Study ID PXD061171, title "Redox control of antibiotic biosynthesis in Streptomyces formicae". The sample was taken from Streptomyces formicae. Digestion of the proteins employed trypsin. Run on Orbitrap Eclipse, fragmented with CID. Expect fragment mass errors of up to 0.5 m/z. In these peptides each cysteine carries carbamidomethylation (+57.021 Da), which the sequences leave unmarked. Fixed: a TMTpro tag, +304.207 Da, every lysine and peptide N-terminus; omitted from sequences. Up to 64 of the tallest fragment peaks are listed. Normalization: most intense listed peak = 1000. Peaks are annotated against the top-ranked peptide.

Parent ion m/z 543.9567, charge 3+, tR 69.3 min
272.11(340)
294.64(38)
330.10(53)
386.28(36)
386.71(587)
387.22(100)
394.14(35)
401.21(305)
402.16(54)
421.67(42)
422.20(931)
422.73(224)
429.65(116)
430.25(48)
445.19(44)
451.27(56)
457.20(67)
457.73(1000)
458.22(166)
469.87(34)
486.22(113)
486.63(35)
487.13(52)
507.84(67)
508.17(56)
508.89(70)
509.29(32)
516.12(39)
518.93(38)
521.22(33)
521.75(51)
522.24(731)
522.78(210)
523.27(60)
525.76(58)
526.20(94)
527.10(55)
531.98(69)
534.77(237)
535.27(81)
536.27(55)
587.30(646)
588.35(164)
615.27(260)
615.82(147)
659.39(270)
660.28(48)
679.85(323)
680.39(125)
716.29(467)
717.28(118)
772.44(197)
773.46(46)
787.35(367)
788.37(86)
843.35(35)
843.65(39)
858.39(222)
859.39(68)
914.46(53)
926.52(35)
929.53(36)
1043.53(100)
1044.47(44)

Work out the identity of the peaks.
y2 272.11, y3 401.21, y4 587.30, y5 716.29, y6 787.35, y6++ 394.14, y7 858.39, y7++ 429.65, y8++ 486.22, y9++ 521.75, b4 659.39, b5 772.44, b5++ 386.71, b6++ 422.20, b7 914.46, b7++ 457.73, b8 1043.53, b8++ 522.78, b9++ 615.27, b10++ 679.85, y3 13C 402.16, b4 13C 660.28, y5 13C 717.28, b5 13C 773.46, y6 13C 788.37, y7 13C 859.39, b8 13C 1044.47

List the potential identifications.
ADPALAAEWEPR
Reliability: 99%

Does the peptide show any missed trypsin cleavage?
Zero missed sites.

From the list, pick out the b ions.
b4, b5, b6, b7, b8, b9 and b10.

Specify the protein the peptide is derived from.
Acyl-CoA dehydrogenase (KY5_6350c, A0A291QII2), residues 147 to 158.

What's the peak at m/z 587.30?
That peak, m/z 587.30, is y4: the last 4 residues (WEPR), charge 1+.